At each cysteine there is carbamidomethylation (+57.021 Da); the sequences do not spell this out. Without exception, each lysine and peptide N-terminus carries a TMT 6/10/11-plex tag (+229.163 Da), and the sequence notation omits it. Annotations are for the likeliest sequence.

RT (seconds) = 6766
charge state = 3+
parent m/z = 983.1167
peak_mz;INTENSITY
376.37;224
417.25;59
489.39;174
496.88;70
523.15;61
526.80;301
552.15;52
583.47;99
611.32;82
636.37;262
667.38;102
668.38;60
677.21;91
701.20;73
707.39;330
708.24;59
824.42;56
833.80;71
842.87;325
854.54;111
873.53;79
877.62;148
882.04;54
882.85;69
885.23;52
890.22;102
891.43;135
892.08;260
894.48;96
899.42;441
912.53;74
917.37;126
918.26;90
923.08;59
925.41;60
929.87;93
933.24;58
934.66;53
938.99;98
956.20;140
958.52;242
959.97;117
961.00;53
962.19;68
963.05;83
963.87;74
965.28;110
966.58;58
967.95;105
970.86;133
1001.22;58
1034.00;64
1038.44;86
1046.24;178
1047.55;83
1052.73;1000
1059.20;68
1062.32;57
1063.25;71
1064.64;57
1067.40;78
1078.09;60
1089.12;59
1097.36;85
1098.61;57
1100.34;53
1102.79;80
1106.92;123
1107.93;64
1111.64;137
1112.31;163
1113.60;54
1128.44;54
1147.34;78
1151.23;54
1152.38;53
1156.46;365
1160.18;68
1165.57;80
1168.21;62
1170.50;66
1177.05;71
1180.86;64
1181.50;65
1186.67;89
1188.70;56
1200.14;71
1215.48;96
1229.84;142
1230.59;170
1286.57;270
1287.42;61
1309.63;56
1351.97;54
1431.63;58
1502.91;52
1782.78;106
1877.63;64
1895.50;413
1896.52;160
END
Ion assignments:
| m/z | ion |
|---|---|
| 376.37 | y1 |
| 489.39 | y2 |
| 526.80 | y7++ |
| 583.47 | y8++ |
| 636.37 | y3 |
| 707.39 | y4 |
| 708.24 | y4 13C |
| 842.87 | b14-H3PO4++ |
| 854.54 | y5 |
| 882.85 | b14-H2O++ |
| 892.08 | b14++ |
| 899.42 | b15-H3PO4++ |
| 965.28 | b7-H3PO4 |
| 1038.44 | b17-H2O++ |
| 1047.55 | b17++ |
| 1052.73 | y7 |
| 1063.25 | b7 |
| 1156.46 | b19++ |
| 1165.57 | y8 |
| 1229.84 | b20++ |
| 1286.57 | b21++ |
| 1782.78 | b14 |
| 1877.63 | b15-H2O |
| 1895.50 | b15 |
| 1896.52 | b15 13C |
Likeliest peptide: SS(ph)PSLDS(ph)GDSDSEELPTFAFLK [15%]; SS(ph)PS(ph)LDSGDSDSEELPTFAFLK [15%]; SS(ph)PSLDSGDS(ph)DSEELPTFAFLK [15%]; SS(ph)PSLDSGDSDS(ph)EELPTFAFLK [10%]
Localization is not certain.

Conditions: The sample was obtained from Homo sapiens. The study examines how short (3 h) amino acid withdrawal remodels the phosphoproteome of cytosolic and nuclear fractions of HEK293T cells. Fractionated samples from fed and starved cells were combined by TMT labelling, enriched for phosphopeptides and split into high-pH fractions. Experimental condition: strain: HEK293T; material: cells; extract: phosphopeptide enrichment (Fe-NTA); fraction: 5. Protein cleavage by trypsin. Instrument: Orbitrap Fusion Lumos (fragmentation by CID). MS2 resolution: low (0.5 m/z tolerance).